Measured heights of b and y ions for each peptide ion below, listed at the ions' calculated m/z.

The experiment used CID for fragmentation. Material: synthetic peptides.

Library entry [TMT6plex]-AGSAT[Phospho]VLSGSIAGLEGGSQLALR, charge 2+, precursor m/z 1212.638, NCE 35
358.229 2 b2
359.240 3 y3
445.261 6 b3
472.324 3 y4
516.298 14 b4
550.807 1 y11++
586.325 4 y12++
600.383 22 y5
642.867 6 y13++
686.383 6 y14++
687.415 8 y6
697.312 9 b5
714.894 5 y15++
744.436 10 y7
758.410 3 y16++
796.380 10 b6
801.458 45 y8
814.952 11 y17++
864.486 4 y18++
909.464 29 b7
930.500 21 y9
954.993 11 y19++
990.512 9 y20++
996.496 10 b8
1034.028 11 y21++
1043.584 18 y10
1053.518 10 b9
1062.538 6 y22++
1100.606 66 y11
1140.550 20 b10
1171.643 100 y12
1253.634 5 b11
1284.727 88 y13
1324.671 16 b12
1371.759 15 y14
1381.693 4 b13
1428.781 34 y15
1494.777 10 b14
1515.812 56 y16
1623.819 10 b15
1628.897 56 y17
1680.841 4 b16
1727.965 45 y18
1737.862 3 b17
1824.894 1 b18
1908.979 1 y19
1952.953 3 b19
1980.016 1 y20

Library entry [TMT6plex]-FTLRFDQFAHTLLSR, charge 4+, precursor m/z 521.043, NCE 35
175.119 2 y1
244.663 1 y4++
262.151 2 y2
363.716 7 y6++
374.239 6 b4++
375.235 18 y3
377.239 2 b1
447.774 2 b5++
472.769 2 y8++
478.286 4 b2
488.319 27 y4
497.600 3 y12+++
498.268 29 b10+++
505.287 67 b6++
531.951 18 b11+++
536.799 3 y9++
569.316 40 b7++
589.367 32 y5
591.370 5 b3
594.312 2 y10++
607.340 2 b13+++
636.351 12 b14+++
642.851 42 b8++
667.846 2 y11++
678.369 100 b9++
726.426 7 y6
747.471 10 b4
797.463 2 y7

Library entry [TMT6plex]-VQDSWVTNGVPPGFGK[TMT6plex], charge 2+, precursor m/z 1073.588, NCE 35
376.276 3 y1
433.297 3 y2
457.297 2 b2
572.324 12 b3
580.366 2 y3
637.387 8 y4
659.356 3 b4
734.440 8 y5
831.493 100 y6
845.435 8 b5
930.561 2 y7
944.504 12 b6
987.582 21 y8
1045.552 7 b7
1101.625 2 y9
1159.594 5 b8
1202.673 5 y10
1216.616 11 b9
1301.741 2 y11
1315.684 47 b10
1574.853 4 y13

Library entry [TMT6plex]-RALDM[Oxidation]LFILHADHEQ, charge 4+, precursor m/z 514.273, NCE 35
147.076 2 y1
276.119 4 y2
343.213 34 b4++
368.654 24 y6++
413.178 4 y3
416.731 6 b5++
425.196 6 y7++
457.308 6 b2
473.273 12 b6++
481.738 2 y8++
485.950 46 b10+++
495.566 2 y12+++
528.205 6 y4
533.261 4 y13+++
546.807 44 b7++
547.971 24 b12+++
555.272 4 y9++
556.940 2 y14+++
570.393 2 b3
593.657 100 b13+++
599.242 36 y5
603.349 90 b8++
611.814 4 y10++
636.672 72 b14+++
659.891 90 b9++
685.419 20 b4
728.421 4 b10++
736.301 22 y6
763.939 6 b11++
821.453 28 b12++
849.385 4 y7

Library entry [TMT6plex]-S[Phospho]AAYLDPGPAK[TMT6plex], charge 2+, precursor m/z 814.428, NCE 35
376.276 4 y1
397.169 2 b1
463.779 2 y7++
539.243 3 b3
544.366 3 y3
601.387 2 y4
698.440 100 y5
702.306 6 b4
926.551 4 y7
930.417 58 b6
1089.614 3 y8
1160.651 1 y9
1231.688 2 y10
1252.581 1 b10

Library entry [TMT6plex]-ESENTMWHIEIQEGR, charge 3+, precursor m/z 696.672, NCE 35
232.140 10 y2
301.666 4 y5++
359.213 4 b1
361.183 4 y3
446.245 2 b2
489.242 10 y4
491.259 34 y8++
575.287 11 b3
584.299 20 y9++
602.326 34 y5
622.782 100 b8++
649.819 5 y10++
679.324 51 b9++
689.330 5 b4
731.368 90 y6
743.845 53 b10++
757.364 7 y12++
790.378 24 b5
800.387 20 b11++
821.886 1 y13++
844.452 85 y7
864.417 14 b12++
865.402 10 y14++
921.419 69 b6
928.938 34 b13++
957.449 11 b14++
981.511 41 y8
1107.498 57 b7
1167.591 10 y9
1244.557 2 b8

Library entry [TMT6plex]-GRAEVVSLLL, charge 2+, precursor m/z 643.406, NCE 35
245.186 3 y2
371.724 3 b5++
421.258 6 b6++
443.293 1 b2
464.774 25 b7++
521.316 81 b8++
577.858 100 b9++
742.441 2 b5
841.509 7 b6
928.541 8 b7
1041.625 20 b8
1154.709 2 b9